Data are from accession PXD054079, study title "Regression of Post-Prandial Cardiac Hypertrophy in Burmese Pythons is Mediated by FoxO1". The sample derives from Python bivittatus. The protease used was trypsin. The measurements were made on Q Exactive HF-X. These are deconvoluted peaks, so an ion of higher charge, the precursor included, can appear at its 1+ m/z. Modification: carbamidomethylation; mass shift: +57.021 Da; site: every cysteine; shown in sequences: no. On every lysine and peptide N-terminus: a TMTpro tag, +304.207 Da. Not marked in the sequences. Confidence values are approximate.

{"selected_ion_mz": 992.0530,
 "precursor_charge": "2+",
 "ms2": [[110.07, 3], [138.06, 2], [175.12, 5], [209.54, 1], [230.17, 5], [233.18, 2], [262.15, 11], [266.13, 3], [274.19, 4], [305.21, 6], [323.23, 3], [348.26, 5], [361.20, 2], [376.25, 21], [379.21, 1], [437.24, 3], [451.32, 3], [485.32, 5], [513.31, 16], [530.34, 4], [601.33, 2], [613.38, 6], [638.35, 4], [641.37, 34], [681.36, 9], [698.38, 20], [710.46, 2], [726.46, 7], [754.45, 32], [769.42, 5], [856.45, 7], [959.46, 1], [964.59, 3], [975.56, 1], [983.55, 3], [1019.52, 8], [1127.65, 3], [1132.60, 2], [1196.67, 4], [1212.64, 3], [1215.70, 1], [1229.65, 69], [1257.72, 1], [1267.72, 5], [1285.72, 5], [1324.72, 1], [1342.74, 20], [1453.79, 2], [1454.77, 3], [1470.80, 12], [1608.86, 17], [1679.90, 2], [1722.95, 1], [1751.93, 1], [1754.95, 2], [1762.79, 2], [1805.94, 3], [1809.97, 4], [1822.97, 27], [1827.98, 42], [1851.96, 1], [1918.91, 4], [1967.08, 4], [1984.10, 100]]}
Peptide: AHQLPIYSAPPLESR, confident, 99%
Modifications: only the fixed ones; Monoisotopic mass: 1982.0910 Da; Precursor mass error: +0.2 ppm; Share of listed intensity explained: 56%; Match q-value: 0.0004; Protein: MICOS complex subunit (APOOL, A0A9F2R287); Location: 37-51; Protein's organism: Python bivittatus
Labelled peaks:
y(11): 1229.65
b(3): 641.37
b(4): 754.45
b(1): 376.25
y(12): 1342.74
y(6): 698.38
b(2): 513.31
y(13): 1470.80
y(2): 262.15
y(6)-NH3: 681.36
y(9): 1019.52
y(8): 856.45
a(4): 726.46
a(3): 613.38
whole tag: 305.21
b(9): 1285.72
y(7): 769.42
a(1): 348.26
y(1): 175.12
b(9)-H2O: 1267.72
a(2): 485.32
b(8)-H2O: 1196.67
b(6): 964.59
internal PPLE: 437.24
internal HQ: 266.13
b(7): 1127.65
H immonium: 110.07
y(10): 1132.60
y(5): 601.33
internal HQL: 379.21
a(9): 1257.72
y(12)-H2O: 1324.72